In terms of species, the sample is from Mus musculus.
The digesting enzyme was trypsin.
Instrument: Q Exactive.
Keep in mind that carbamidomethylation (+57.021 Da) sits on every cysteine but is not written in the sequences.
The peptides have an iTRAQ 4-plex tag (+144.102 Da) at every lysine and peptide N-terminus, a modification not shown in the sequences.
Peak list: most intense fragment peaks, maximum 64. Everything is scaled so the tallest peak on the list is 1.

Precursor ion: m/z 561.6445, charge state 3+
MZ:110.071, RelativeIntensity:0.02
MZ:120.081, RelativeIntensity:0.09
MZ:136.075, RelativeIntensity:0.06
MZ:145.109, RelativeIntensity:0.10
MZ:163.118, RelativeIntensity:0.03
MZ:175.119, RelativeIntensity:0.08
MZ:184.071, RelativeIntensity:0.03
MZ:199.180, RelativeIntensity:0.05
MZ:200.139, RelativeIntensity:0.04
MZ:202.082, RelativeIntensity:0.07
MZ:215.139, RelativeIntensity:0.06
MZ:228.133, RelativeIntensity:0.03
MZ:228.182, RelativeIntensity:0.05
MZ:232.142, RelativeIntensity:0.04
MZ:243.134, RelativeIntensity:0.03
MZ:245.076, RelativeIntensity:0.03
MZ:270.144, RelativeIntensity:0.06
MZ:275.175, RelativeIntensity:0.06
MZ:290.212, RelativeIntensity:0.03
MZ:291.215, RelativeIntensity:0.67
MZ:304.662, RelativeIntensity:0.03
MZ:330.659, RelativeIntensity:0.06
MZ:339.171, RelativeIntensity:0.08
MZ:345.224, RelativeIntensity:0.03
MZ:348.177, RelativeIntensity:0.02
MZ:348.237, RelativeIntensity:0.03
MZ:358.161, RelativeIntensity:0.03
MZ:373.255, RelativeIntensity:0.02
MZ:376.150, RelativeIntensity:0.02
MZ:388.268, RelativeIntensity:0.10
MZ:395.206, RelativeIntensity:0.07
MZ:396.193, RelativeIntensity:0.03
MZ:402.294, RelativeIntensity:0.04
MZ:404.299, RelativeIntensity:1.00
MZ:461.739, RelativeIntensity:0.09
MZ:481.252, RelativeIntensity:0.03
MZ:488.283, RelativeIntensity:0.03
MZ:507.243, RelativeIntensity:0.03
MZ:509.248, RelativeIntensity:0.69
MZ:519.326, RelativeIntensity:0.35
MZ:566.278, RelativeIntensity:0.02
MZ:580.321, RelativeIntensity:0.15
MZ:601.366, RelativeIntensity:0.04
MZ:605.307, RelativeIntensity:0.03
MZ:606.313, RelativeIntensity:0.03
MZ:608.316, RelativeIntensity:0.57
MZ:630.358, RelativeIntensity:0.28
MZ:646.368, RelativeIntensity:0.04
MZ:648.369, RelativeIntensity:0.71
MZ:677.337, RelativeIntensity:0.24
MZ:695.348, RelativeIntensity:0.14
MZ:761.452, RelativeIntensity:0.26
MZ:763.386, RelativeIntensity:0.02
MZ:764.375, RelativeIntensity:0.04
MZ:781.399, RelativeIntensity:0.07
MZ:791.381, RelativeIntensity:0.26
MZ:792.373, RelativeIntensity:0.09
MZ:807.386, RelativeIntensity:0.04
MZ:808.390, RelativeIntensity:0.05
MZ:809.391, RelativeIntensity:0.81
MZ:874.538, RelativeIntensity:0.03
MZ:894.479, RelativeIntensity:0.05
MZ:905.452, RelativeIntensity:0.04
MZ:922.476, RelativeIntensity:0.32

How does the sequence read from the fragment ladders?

Precursor (3+) at m/z 561.6445: neutral mass 1681.912 Da.

Take water plus a proton (19.018) as the start and read the y series from the C-terminus:
y1 291.215: +272.197 = K(+144.10)
y2 404.299: +113.084 = L/I
y3 519.326: +115.027 = D
y4 648.369: +129.043 = E
y5 761.452: +113.083 = L/I
y6 874.538: +113.086 = L/I
From: last y ion; to: whole peptide (MH+); difference: 808.38 = a gap, left open

Reading the b ions from the N-terminus, with a proton (1.007) as the start:
b1 232.142: +231.135 = S with the terminal +144.10
b2 395.206: +163.064 = Y
b3 509.248: +114.042 = N
b4 608.316: +99.068 = V
b5 695.348: +87.032 = S
b6 809.391: +114.043 = N
b7 922.476: +113.085 = L/I

The matching peptide is SYNVSNLIEDLK; 1681.913 Da is its calculated mass. Note that the steps do not separate L from I.

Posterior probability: 99%
What each peak is: {"136.075": "Imm-Y", "145.109": "tag ion", "184.071": "internal-SN-H2O", "200.139": "internal-NL-CO", "202.082": "internal-SN", "215.139": "internal-IE-CO", "228.133": "internal-NL", "232.142": "b1", "243.134": "internal-IE", "245.076": "internal-ED", "291.215": "y1", "358.161": "internal-IED", "395.206": "b2", "404.299": "y2", "481.252": "a3", "509.248": "b3", "519.326": "y3", "580.321": "a4", "608.316": "b4", "630.358": "y4-H2O", "648.369": "y4", "677.337": "b5-H2O", "695.348": "b5", "761.452": "y5", "781.399": "a6", "791.381": "b6-H2O", "809.391": "b6", "874.538": "y6", "894.479": "a7", "905.452": "b7-NH3", "922.476": "b7"}